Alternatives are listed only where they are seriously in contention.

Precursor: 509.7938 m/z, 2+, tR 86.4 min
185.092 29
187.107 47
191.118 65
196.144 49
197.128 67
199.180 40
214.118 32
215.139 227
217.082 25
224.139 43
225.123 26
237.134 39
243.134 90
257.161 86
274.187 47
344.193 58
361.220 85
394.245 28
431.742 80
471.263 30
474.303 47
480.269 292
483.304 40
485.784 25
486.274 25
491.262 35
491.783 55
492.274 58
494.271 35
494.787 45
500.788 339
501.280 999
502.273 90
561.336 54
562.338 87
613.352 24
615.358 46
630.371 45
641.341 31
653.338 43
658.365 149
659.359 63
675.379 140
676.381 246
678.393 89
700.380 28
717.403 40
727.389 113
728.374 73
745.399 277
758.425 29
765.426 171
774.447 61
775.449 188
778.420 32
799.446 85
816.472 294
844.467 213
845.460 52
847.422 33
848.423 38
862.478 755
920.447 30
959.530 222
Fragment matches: 501.280 precursor-NH3^2, 862.478 y8, 500.788 precursor-H2O^2, 816.472 a8, 745.399 b7, 844.467 b8, 765.426 y7, 658.365 b6, 727.389 b7-H2O, 678.393 y6, 257.161 y2-NH3, 361.220 y3, 431.742 y8^2, 728.374 b7-NH3, 344.193 y3-NH3, 274.187 y2, 187.107 int SV, 630.371 a6, 717.403 a7, 237.134 b2-NH3, 494.271 b5-NH3, 491.262 y4-NH3, 641.341 b6-NH3, 185.092 int PS
Plausible peptides:
- RPSGIFSVR | 99%
Molecular formula: C45H75N15O12
Precursor error: +1.1 ppm
Share of listed intensity explained: 59%
Bonds covered: 6 of 8
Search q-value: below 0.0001
Protein match: Nudix/MutT family protein (CT0729, Q8KEG0)
Taxon: Chlorobaculum tepidum
Observed mass: 1017.573 Da
Order not shown by the fragments: G4-F6
Probably co-isolated: ELVNSLSVR, 2+, precursor 508.79. Ions: 243.134 b2, 474.303 y4, 561.336 y5, 675.379 y6, 774.447 y7

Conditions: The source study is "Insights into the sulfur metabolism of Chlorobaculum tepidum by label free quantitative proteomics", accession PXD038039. Sample: Chlorobaculum tepidum TLS. Sample conditions: material: whole cell lysate; time: 40 hours post incubation. Digestion was done with trypsin. The fragments were produced by HCD.